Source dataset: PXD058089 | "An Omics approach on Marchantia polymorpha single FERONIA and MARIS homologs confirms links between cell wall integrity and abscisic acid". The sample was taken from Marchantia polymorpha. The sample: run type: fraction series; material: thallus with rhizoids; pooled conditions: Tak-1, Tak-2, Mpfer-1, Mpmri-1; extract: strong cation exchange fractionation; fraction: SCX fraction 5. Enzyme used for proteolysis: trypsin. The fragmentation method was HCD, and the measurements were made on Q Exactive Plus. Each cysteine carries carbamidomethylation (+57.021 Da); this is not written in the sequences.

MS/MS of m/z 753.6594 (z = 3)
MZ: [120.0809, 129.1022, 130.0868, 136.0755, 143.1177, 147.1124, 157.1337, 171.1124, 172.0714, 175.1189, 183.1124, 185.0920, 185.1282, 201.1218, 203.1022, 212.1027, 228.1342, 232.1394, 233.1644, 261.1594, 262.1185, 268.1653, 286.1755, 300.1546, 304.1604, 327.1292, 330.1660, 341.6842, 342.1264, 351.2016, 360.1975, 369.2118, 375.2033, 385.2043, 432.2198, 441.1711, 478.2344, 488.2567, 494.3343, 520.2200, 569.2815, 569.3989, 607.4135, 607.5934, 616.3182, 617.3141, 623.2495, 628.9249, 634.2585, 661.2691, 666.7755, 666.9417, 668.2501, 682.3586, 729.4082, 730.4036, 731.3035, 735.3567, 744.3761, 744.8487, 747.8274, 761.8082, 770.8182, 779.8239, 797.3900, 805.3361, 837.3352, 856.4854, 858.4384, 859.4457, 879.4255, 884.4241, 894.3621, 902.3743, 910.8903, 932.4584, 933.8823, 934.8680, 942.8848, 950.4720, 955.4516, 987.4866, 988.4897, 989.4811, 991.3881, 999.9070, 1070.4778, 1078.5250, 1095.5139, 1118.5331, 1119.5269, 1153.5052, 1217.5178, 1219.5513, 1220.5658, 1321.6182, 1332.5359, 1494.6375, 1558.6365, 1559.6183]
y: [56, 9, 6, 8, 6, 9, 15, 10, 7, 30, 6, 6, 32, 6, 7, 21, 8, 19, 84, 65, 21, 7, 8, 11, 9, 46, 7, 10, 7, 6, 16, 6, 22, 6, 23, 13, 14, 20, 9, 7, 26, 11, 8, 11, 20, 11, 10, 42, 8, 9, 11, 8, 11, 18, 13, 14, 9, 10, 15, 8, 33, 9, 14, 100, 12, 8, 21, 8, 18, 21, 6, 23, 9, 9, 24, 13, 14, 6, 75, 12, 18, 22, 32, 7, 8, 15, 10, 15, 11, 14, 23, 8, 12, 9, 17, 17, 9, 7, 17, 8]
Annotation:
mz,ion
175.1189,y1 +R
304.1604,y2 +E
432.2198,y3 +Q
569.2815,y4 +H
682.3586,y5 +L
341.6842,y5^2
797.3900,y6 +D
884.4241,y7 +S
955.4516,y8 +A
478.2344,y8^2
1070.4778,y9 +D
1217.5178,y10 +M(+15.99)
1332.5359,y11 +D
666.7755,y11^2
731.3035,y12^2 +E
1558.6365,y13 +P
779.8239,y13^2
837.3352,y14^2 +D
894.3621,y15^2 +N
942.8848,y16^2 +P
628.9249,y16^3
999.9070,y17^2 +N
666.9417,y17^3
261.1594,b2 +IF
375.2033,b3 +N
1494.6375,y13-64
747.8274,y13-64^2
770.8182,y13-18^2
805.3361,y14-64^2
910.8903,y16-64^2
933.8823,y16-18^2
991.3881,y17-17^2
233.1644,a2
212.1027,internal NP
262.1185,internal FN
327.1292,internal PND
342.1264,internal DPE
441.1711,internal NPND
668.2501,internal PNDPED
120.0809,immonium F
Call: IFNPNDPEDM(+15.99)DASDLHQER, 0.99
Molecular formula: C93H139N27O37S
Error: +0.8 ppm
Matched intensity: 58%
Observed mass: 2257.956 Da
Probably mixed in: IATTMEELQQQGR (2+), giving b2 185.1282, y2 232.1394, b3 286.1755, y3 360.1975, y4 488.2567, y5 616.3182, y7 858.4384, y8 987.4866